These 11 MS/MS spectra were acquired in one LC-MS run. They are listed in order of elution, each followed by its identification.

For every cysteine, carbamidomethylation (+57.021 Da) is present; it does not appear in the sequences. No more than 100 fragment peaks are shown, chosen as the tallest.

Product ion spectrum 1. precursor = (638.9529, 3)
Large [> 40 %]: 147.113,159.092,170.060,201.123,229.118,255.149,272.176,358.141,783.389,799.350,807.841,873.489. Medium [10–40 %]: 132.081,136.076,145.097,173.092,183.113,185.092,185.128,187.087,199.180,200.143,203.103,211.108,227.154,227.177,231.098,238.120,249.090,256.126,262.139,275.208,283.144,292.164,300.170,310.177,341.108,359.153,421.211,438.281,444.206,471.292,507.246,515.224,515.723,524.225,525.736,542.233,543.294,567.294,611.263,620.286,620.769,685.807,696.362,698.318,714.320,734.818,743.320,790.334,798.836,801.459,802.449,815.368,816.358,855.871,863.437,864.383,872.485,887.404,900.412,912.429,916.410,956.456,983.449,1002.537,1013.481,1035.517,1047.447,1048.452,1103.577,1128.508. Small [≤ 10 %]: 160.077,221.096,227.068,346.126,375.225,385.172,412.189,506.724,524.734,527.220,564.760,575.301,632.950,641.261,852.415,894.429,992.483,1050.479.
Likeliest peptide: WLEDNQDTESEEYKK selected as M+1 (99%)
Share of listed intensity explained: 31%; Species: Psylliodes chrysocephalus
Ion assignments: 136.076 -> Imm-Y, 147.113 -> y(1)+, 159.092 -> Imm-W, 272.176 -> a(2)+, 275.208 -> y(2)+, 300.170 -> b(2)+, 346.126 -> int(DTE), 421.211 -> int(EYK), 507.246 -> y(8)++, 564.760 -> y(9)++, 632.950 -> precursor-NH3+++, 641.261 -> b(5)-NH3+, 685.807 -> y(11)++, 696.362 -> y(5)+, 743.320 -> y(12)++, 783.389 -> y(6)+, 798.836 -> y(13)-H2O++, 807.841 -> y(13)++, 855.871 -> y(14)-NH3++, 864.383 -> y(14)++, 894.429 -> y(7)-H2O+, 912.429 -> y(7)+, 1013.481 -> y(8)+, 1128.508 -> y(9)+

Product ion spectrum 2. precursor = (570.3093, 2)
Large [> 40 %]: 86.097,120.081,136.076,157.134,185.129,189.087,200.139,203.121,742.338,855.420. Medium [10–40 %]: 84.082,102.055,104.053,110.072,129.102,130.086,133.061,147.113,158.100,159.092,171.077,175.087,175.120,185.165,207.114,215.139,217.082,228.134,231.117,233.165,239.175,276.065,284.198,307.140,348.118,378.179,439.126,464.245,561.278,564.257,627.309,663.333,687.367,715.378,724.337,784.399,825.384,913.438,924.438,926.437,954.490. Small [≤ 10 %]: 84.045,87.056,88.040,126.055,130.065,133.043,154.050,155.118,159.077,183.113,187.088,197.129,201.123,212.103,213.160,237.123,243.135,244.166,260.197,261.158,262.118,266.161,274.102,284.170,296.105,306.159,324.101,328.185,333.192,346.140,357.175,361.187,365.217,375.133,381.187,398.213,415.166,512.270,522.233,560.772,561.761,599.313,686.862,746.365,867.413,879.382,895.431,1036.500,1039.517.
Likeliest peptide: ALVIDYTTSR selected as M+1 (99%)
Share of listed intensity explained: 35%; Species: Psylliodes chrysocephalus
Ion assignments: 86.097 -> Imm-L/I, 88.040 -> Imm-D, 136.076 -> Imm-Y, 157.134 -> a(2)+, 175.120 -> y(1)+, 185.129 -> b(2)+, 284.198 -> b(3)+, 328.185 -> int(VID), 464.245 -> y(4)+, 627.309 -> y(5)+, 742.338 -> y(6)+, 855.420 -> y(7)+, 954.490 -> y(8)+

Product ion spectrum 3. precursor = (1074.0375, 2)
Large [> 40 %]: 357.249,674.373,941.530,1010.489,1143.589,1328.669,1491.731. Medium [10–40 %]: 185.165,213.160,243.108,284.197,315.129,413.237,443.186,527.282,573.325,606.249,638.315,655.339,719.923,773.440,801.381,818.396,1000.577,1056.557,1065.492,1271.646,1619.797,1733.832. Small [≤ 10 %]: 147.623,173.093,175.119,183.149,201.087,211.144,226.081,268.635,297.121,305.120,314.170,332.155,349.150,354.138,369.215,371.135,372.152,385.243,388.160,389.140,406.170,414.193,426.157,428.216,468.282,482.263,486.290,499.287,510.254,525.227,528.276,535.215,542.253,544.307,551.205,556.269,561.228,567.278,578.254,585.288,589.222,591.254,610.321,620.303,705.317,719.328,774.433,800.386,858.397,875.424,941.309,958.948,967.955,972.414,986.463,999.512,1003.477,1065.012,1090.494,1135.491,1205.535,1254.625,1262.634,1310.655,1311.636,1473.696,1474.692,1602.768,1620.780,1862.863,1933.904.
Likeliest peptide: VIAENQYGQSDPAVTSEPIK selected as M+1 (99%)
Share of listed intensity explained: 78%; Species: Psylliodes chrysocephalus
Ion assignments: 173.093 -> int(AE-CO), 183.149 -> int(PI-CO), 185.165 -> a(2)+, 201.087 -> int(AE), 211.144 -> int(PI), 213.160 -> b(2)+, 243.108 -> int(NQ), 284.197 -> b(3)+, 297.121 -> int(AEN-H2O), 314.170 -> int(IAE), 315.129 -> int(AEN), 349.150 -> int(QYG), 354.138 -> int(ENQ-H2O), 357.249 -> y(3)+, 369.215 -> int(PAVT), 372.152 -> int(ENQ), 385.243 -> a(4)+, 406.170 -> int(NQY), 413.237 -> b(4)+, 428.216 -> int(IAEN), 443.186 -> int(AENQ), 468.282 -> y(4)-H2O+, 486.290 -> y(4)+, 499.287 -> a(5)+, 510.254 -> b(5)-NH3+, 527.282 -> b(5)+, 535.215 -> int(ENQY), 573.325 -> y(5)+, 585.288 -> int(PAVTSE), 638.315 -> b(6)-NH3+, 655.339 -> b(6)+, 674.373 -> y(6)+, 773.440 -> y(7)+, 800.386 -> b(7)-H2O+, 801.381 -> b(7)-NH3+, 818.396 -> b(7)+, 858.397 -> b(8)-NH3+, 875.424 -> b(8)+, 941.530 -> y(9)+, 958.948 -> y(18)-NH3++, 986.463 -> b(9)-NH3+, 1003.477 -> b(9)+, 1056.557 -> y(10)+, 1065.012 -> precursor-NH3++, 1143.589 -> y(11)+, 1205.535 -> b(11)+, 1254.625 -> y(12)-NH3+, 1271.646 -> y(12)+, 1310.655 -> y(13)-H2O+, 1311.636 -> y(13)-NH3+, 1328.669 -> y(13)+, 1474.692 -> y(14)-NH3+, 1491.731 -> y(14)+, 1602.768 -> y(15)-NH3+, 1619.797 -> y(15)+, 1733.832 -> y(16)+, 1862.863 -> y(17)+, 1933.904 -> y(18)+

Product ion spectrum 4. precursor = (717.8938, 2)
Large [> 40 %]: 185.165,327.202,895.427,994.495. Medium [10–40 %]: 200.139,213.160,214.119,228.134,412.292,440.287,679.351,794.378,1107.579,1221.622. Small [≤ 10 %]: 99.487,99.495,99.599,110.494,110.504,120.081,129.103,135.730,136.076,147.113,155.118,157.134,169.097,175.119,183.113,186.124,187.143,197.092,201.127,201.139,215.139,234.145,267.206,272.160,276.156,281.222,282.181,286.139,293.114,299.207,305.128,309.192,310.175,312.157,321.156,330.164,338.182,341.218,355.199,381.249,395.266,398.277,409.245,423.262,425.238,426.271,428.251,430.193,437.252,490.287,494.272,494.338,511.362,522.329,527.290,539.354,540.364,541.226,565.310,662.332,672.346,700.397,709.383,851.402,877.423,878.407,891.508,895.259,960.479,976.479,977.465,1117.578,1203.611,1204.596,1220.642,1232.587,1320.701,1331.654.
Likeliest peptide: IVNLVTDNAGVYR selected as M+1 (99%)
Share of listed intensity explained: 87%; Species: Psylliodes chrysocephalus
Ion assignments: 136.076 -> Imm-Y, 175.119 -> y(1)+, 185.165 -> a(2)+, 186.124 -> int(VN-CO), 200.139 -> int(NL-CO), 213.160 -> b(2)+, 214.119 -> int(VN), 228.134 -> int(NL), 299.207 -> a(3)+, 309.192 -> b(3)-H2O+, 310.175 -> b(3)-NH3+, 321.156 -> y(2)-NH3+, 327.202 -> b(3)+, 338.182 -> y(2)+, 412.292 -> a(4)+, 423.262 -> b(4)-NH3+, 426.271 -> int(VNLV), 428.251 -> int(NLVT), 430.193 -> int(VTDN), 437.252 -> y(3)+, 440.287 -> b(4)+, 494.272 -> y(4)+, 511.362 -> a(5)+, 522.329 -> b(5)-NH3+, 539.354 -> b(5)+, 565.310 -> y(5)+, 662.332 -> y(6)-NH3+, 679.351 -> y(6)+, 794.378 -> y(7)+, 877.423 -> y(8)-H2O+, 878.407 -> y(8)-NH3+, 895.427 -> y(8)+, 976.479 -> y(9)-H2O+, 977.465 -> y(9)-NH3+, 994.495 -> y(9)+, 1107.579 -> y(10)+, 1203.611 -> y(11)-H2O+, 1204.596 -> y(11)-NH3+, 1221.622 -> y(11)+, 1320.701 -> y(12)+

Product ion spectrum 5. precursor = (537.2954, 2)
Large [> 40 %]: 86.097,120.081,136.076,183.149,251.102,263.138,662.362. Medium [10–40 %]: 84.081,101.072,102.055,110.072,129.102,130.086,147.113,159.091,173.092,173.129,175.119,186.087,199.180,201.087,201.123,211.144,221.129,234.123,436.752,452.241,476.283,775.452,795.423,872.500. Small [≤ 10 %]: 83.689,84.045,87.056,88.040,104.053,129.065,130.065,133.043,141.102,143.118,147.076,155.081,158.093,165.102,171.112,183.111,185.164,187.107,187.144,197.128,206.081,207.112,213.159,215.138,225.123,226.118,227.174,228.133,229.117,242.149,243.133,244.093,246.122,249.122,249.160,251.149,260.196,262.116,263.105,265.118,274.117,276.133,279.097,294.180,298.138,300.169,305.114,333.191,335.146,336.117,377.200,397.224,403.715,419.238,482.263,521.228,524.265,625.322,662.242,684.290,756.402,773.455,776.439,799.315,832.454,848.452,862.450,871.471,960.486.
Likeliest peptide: AEPLWSTLR selected as M+1 (98%)
Share of listed intensity explained: 32%; Species: Psylliodes chrysocephalus
Ion assignments: 84.045 -> Imm-E-H2O, 86.097 -> Imm-L/I, 102.055 -> Imm-E, 158.093 -> y(1)-NH3+, 159.091 -> Imm-W, 173.092 -> a(2)+, 175.119 -> y(1)+, 201.087 -> b(2)+, 298.138 -> b(3)+, 397.224 -> int(PLW), 436.752 -> y(7)++, 476.283 -> y(4)+, 662.362 -> y(5)+, 775.452 -> y(6)+, 872.500 -> y(7)+

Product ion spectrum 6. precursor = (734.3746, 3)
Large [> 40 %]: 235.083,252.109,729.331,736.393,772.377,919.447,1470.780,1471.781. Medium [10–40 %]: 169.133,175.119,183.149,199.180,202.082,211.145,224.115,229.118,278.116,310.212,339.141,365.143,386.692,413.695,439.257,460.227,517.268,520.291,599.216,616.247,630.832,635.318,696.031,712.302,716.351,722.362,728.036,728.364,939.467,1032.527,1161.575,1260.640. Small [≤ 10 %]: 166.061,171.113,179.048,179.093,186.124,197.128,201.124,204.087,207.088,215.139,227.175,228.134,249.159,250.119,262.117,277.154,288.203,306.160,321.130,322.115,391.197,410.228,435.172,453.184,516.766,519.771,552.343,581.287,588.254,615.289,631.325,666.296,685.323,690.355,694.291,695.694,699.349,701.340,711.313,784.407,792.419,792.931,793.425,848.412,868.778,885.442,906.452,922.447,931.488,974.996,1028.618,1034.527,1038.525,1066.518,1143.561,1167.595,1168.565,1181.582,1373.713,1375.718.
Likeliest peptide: NHSNYIPLVELFHDTIMR selected as M+2 (99%)
Share of listed intensity explained: 75%; Species: Psylliodes chrysocephalus
Ion assignments: 175.119 -> y(1)+, 183.149 -> int(IP-CO), 197.128 -> int(TI-H2O), 201.124 -> int(VE-CO), 202.082 -> int(SN), 211.145 -> int(IP), 215.139 -> int(TI), 224.115 -> a(2)+, 229.118 -> int(VE), 235.083 -> b(2)-NH3+, 249.159 -> int(YI-CO), 250.119 -> int(NY-CO), 252.109 -> b(2)+, 277.154 -> int(YI), 278.116 -> int(NY), 306.160 -> y(2)+, 310.212 -> int(PLV), 321.130 -> b(3)-H2O+, 322.115 -> b(3)-NH3+, 339.141 -> b(3)+, 365.143 -> int(SNY), 386.692 -> y(6)++, 391.197 -> int(NYI), 413.695 -> b(7)++, 435.172 -> b(4)-H2O+, 439.257 -> int(PLVE), 453.184 -> b(4)+, 460.227 -> y(7)++, 516.766 -> y(8)++, 517.268 -> y(8)++ 13C, 519.771 -> b(9)++, 520.291 -> y(4)+, 552.343 -> int(PLVEL), 581.287 -> y(9)++, 588.254 -> a(5)+, 599.216 -> b(5)-NH3+, 616.247 -> b(5)+, 635.318 -> y(5)+, 695.694 -> y(17)+++, 696.031 -> y(17)+++ 13C, 701.340 -> a(6)+, 712.302 -> b(6)-NH3+, 728.036 -> precursor-NH3+++, 728.364 -> precursor-NH3+++ 13C, 729.331 -> b(6)+, 772.377 -> y(6)+, 919.447 -> y(7)+, 922.447 -> b(8)-NH3+, 939.467 -> b(8)+, 1032.527 -> y(8)+, 1034.527 -> y(17)-NH3++, 1143.561 -> y(9)-H2O+, 1161.575 -> y(9)+, 1260.640 -> y(10)+, 1373.713 -> y(11)+, 1470.780 -> y(12)+, 1471.781 -> y(12)+ 13C

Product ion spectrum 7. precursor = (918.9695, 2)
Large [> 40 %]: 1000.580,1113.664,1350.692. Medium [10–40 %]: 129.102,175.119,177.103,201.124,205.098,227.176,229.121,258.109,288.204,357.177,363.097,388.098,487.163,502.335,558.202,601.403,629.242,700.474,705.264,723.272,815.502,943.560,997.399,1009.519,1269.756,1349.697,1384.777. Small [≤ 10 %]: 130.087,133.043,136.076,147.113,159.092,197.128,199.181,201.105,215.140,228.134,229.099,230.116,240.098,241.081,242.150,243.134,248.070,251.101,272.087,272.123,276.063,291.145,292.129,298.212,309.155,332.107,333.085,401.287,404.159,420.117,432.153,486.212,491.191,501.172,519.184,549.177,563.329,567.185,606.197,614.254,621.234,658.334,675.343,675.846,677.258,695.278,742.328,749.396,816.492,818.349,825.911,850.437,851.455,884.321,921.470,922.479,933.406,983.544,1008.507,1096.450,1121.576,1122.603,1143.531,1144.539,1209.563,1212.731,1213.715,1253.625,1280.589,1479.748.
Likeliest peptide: GFSCDGVIGQDVVTLLR selected as M+1 (99%)
Share of listed intensity explained: 52%; Species: Psylliodes chrysocephalus
Ion assignments: 133.043 -> Imm-C(cam), 175.119 -> y(1)+, 177.103 -> a(2)+, 197.128 -> int(TL-H2O), 199.181 -> int(LL-CO), 201.124 -> int(VT), 205.098 -> b(2)+, 215.140 -> int(TL), 227.176 -> int(LL), 248.070 -> int(SC), 272.123 -> int(DGV), 276.063 -> int(CD), 288.204 -> y(2)+, 292.129 -> b(3)+, 333.085 -> int(CDG), 363.097 -> int(SCD), 401.287 -> y(3)+, 420.117 -> int(SCDG), 432.153 -> int(CDGV), 502.335 -> y(4)+, 549.177 -> b(5)-H2O+, 567.185 -> b(5)+, 601.403 -> y(5)+, 606.197 -> b(6)-H2O+, 695.278 -> a(7)+, 700.474 -> y(6)+, 705.264 -> b(7)-H2O+, 723.272 -> b(7)+, 815.502 -> y(7)+, 818.349 -> b(8)-H2O+, 943.560 -> y(8)+, 983.544 -> y(9)-NH3+, 1000.580 -> y(9)+, 1113.664 -> y(10)+, 1212.731 -> y(11)+, 1269.756 -> y(12)+, 1384.777 -> y(13)+

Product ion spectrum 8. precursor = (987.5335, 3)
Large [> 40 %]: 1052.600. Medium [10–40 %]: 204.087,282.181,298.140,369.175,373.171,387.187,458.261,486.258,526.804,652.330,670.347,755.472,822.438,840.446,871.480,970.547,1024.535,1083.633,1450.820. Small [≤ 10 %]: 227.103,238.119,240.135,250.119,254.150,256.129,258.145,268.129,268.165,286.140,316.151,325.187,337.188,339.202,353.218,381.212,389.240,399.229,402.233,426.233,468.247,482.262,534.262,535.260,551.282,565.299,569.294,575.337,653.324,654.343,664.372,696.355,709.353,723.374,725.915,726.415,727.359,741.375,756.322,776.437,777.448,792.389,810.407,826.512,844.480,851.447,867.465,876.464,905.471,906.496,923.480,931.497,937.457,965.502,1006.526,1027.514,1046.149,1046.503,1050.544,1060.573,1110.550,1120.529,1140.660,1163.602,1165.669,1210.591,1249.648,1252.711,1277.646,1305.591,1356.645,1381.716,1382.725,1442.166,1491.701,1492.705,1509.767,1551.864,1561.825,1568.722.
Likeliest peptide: AVSDIPASVPEAASITPTSLPEAPVAVLEK selected as M+1 (90%)
Share of listed intensity explained: 56%; Species: Psylliodes chrysocephalus
Ion assignments: 227.103 -> int(PE), 238.119 -> int(PAS-H2O), 240.135 -> b(3)-H2O+, 256.129 -> int(PAS), 258.145 -> b(3)+, 268.129 -> int(PTS-H2O), 268.165 -> int(APV), 282.181 -> int(IPA), 286.140 -> int(PTS), 298.140 -> int(PEA), 316.151 -> int(SDI), 339.202 -> int(APVA), 369.175 -> int(PEAA), 373.171 -> b(4)+, 387.187 -> int(TPTS), 389.240 -> y(3)+, 458.261 -> a(5)+, 468.247 -> b(5)-H2O+, 486.258 -> b(5)+, 526.804 -> y(10)++, 565.299 -> b(6)-H2O+, 569.294 -> int(PEAASI), 654.343 -> b(7)+, 723.374 -> b(8)-H2O+, 725.915 -> y(14)++, 726.415 -> y(14)++ 13C, 741.375 -> b(8)+, 755.472 -> y(7)+, 776.437 -> y(15)++, 822.438 -> b(9)-H2O+, 826.512 -> y(8)+, 840.446 -> b(9)+, 1052.600 -> y(10)+, 1060.573 -> y(21)++, 1165.669 -> y(11)+, 1252.711 -> y(12)+, 1277.646 -> b(14)-H2O+, 1450.820 -> y(14)+, 1509.767 -> b(16)+, 1551.864 -> y(15)+

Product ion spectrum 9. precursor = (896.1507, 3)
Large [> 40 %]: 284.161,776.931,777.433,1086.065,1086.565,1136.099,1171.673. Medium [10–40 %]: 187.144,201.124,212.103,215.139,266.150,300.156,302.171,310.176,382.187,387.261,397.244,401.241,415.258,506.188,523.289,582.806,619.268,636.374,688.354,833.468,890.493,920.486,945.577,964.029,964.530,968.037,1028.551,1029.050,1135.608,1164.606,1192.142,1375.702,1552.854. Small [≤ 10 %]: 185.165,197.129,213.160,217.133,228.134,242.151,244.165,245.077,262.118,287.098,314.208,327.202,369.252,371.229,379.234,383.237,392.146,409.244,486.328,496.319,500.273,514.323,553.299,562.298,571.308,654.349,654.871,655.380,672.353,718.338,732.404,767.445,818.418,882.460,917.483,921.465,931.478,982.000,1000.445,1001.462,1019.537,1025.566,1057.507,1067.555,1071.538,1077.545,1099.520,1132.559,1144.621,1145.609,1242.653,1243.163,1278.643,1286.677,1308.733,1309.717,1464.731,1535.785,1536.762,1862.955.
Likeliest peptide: LSTLVDEFNLPFHPEPLVLNVYK selected as M+2 (99%)
Share of listed intensity explained: 65%; Species: Psylliodes chrysocephalus
Ion assignments: 185.165 -> int(LV-CO), 187.144 -> int(TL-CO), 197.129 -> int(TL-H2O), 201.124 -> b(2)+, 213.160 -> int(LV), 215.139 -> int(TL), 228.134 -> int(NL), 245.077 -> int(DE), 262.118 -> int(FN), 284.161 -> b(3)-H2O+, 302.171 -> b(3)+, 310.176 -> y(2)+, 314.208 -> int(TLV), 327.202 -> int(VLN), 382.187 -> int(PFH), 387.261 -> a(4)+, 392.146 -> int(DEF), 397.244 -> b(4)-H2O+, 401.241 -> int(STLV), 409.244 -> y(3)+, 415.258 -> b(4)+, 486.328 -> a(5)+, 496.319 -> b(5)-H2O+, 506.188 -> int(DEFN), 514.323 -> b(5)+, 523.289 -> y(4)+, 636.374 -> y(5)+, 654.871 -> y(11)++, 776.931 -> y(13)++, 777.433 -> y(13)++ 13C, 833.468 -> y(14)++, 890.493 -> y(15)++, 945.577 -> y(8)+, 964.029 -> y(16)++, 964.530 -> y(16)++ 13C, 1019.537 -> y(17)-H2O++, 1028.551 -> y(17)++, 1029.050 -> y(17)++ 13C, 1077.545 -> y(18)-NH3++, 1086.065 -> y(18)++, 1086.565 -> y(18)++ 13C, 1135.608 -> y(19)++, 1171.673 -> y(10)+, 1192.142 -> y(20)++, 1242.653 -> y(21)++, 1243.163 -> y(21)++ 13C, 1308.733 -> y(11)+, 1552.854 -> y(13)+

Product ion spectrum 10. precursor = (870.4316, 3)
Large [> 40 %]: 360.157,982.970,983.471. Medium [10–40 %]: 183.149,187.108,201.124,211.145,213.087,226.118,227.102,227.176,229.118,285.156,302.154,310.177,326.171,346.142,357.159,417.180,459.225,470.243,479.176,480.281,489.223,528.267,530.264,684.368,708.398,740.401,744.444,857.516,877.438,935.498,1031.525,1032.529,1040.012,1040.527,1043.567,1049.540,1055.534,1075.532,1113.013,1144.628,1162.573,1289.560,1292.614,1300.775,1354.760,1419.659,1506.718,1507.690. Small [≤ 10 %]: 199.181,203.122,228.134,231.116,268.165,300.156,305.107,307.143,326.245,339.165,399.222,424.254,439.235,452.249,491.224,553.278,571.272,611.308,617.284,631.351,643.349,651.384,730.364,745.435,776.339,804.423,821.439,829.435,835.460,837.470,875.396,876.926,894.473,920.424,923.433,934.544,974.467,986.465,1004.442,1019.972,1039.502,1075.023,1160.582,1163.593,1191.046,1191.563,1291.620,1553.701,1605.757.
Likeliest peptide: LDMVAIPDFVSGAMEHWGLVTYR selected as M+2 (99%)
Share of listed intensity explained: 42%; Species: Psylliodes chrysocephalus
Ion assignments: 201.124 -> a(2)+, 229.118 -> b(2)+, 302.154 -> int(MVA), 326.171 -> int(IPD), 346.142 -> int(DMV), 360.157 -> b(3)+, 417.180 -> int(DMVA), 439.235 -> y(3)+, 459.225 -> b(4)+, 530.264 -> b(5)+, 643.349 -> b(6)+, 651.384 -> y(5)+, 708.398 -> y(6)+, 740.401 -> b(7)+, 876.926 -> y(15)++, 894.473 -> y(7)+, 974.467 -> y(17)-NH3++, 982.970 -> y(17)++, 983.471 -> y(17)++ 13C, 1031.525 -> y(8)+, 1032.529 -> y(8)+ 13C, 1039.502 -> y(18)++, 1040.012 -> y(18)++ 13C, 1075.023 -> y(19)++, 1075.532 -> y(19)++ 13C, 1160.582 -> y(9)+, 1291.620 -> y(10)+, 1292.614 -> y(10)+ 13C, 1419.659 -> y(12)+, 1506.718 -> y(13)+, 1605.757 -> y(14)+

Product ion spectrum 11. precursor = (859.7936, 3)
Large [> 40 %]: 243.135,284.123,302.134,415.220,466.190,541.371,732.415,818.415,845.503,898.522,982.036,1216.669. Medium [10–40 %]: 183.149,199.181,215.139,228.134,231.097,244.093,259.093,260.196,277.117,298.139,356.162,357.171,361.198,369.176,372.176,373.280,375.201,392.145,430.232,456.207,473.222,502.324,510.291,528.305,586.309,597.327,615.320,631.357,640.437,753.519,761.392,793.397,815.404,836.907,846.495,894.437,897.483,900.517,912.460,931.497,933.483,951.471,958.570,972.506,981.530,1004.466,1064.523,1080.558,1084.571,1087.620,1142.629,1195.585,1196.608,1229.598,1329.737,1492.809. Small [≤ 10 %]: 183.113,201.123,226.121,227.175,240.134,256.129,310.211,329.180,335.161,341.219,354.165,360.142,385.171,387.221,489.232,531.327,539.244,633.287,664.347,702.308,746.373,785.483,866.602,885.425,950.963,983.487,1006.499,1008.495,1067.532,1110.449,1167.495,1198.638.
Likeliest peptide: ATELLSPAEATYLEEILTEEIIK selected as M+1 (99%)
Share of listed intensity explained: 45%; Species: Psylliodes chrysocephalus
Ion assignments: 256.129 -> int(SPA), 260.196 -> y(2)+, 284.123 -> b(3)-H2O+, 298.139 -> int(PAE), 302.134 -> b(3)+, 354.165 -> int(LEE-H2O), 360.142 -> int(TEE), 369.176 -> int(PAEA), 372.176 -> int(LEE), 373.280 -> y(3)+, 385.171 -> int(SPAE), 387.221 -> a(4)+, 415.220 -> b(4)+, 473.222 -> int(LTEE), 502.324 -> y(4)+, 510.291 -> b(5)-H2O+, 528.305 -> b(5)+, 597.327 -> b(6)-H2O+, 631.357 -> y(5)+, 633.287 -> int(PAEATY), 732.415 -> y(6)+, 845.503 -> y(7)+, 897.483 -> y(15)++, 912.460 -> b(9)+, 958.570 -> y(8)+, 972.506 -> y(17)-H2O++, 981.530 -> y(17)++, 982.036 -> y(17)++ 13C, 983.487 -> b(10)+, 1084.571 -> b(11)+, 1087.620 -> y(9)+, 1198.638 -> y(10)-H2O+, 1216.669 -> y(10)+, 1229.598 -> b(12)-H2O+, 1329.737 -> y(11)+, 1492.809 -> y(12)+

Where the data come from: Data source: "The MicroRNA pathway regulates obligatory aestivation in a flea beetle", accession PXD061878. Sample species: Psylliodes chrysocephalus. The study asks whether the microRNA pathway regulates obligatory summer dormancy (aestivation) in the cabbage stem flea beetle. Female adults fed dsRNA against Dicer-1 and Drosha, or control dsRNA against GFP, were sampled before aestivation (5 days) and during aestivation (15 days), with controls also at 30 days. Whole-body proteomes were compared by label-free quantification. Conditions of this sample: material: whole body, adult females (pool of 4). Proteolysis was carried out with trypsin. For these measurements the instrument was Q Exactive and fragmentation was done by HCD.